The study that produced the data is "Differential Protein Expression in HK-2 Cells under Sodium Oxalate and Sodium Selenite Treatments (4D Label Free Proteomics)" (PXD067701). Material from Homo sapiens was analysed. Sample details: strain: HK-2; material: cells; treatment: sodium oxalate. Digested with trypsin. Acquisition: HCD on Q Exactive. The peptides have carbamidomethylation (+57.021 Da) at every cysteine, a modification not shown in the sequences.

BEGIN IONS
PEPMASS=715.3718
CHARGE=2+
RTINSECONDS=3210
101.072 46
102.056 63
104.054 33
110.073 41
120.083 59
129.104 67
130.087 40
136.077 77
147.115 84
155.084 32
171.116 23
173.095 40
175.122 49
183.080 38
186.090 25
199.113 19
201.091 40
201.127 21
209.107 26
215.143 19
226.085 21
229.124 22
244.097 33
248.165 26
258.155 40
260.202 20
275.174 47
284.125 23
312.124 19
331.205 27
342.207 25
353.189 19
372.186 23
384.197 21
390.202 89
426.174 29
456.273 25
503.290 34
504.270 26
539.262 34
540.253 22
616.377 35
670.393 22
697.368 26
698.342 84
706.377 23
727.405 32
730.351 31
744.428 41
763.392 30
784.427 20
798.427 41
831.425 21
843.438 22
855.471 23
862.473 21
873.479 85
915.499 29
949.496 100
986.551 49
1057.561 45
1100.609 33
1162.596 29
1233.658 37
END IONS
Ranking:
- EAENLEQLIDQK (prob. 99%)
Molecular formula: C60H100N16O24
Monoisotopic mass: 1428.7096 Da
Precursor mass error: +13.6 ppm
Share of listed intensity explained: 44%
Backbone bonds with an ion: 10 of 11
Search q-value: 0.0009
Protein: Laminin subunit gamma-1 (LAMC1, P11047)
Taxon: Homo sapiens
Specificity: one end was not made by the enzyme
Order taken from the database: E1-A2
Peak assignments: 101.072 is imm. Q; 102.056 is a1; 129.104 is y1-H2O; 130.087 is y1-NH3; 147.115 is y1; 173.095 is a2; 183.080 is b2-H2O; 201.091 is b2; 275.174 is y2; 312.124 is b3-H2O; 342.207 is internal LID; 372.186 is y3-H2O; 390.202 is y3; 426.174 is b4-H2O; 503.290 is y4; 539.262 is b5-H2O; 616.377 is y5; 706.377 is precursor-H2O(2+); 727.405 is y6-NH3; 744.428 is y6; 855.471 is y7-H2O; 873.479 is y7; 986.551 is y8; 1100.609 is y9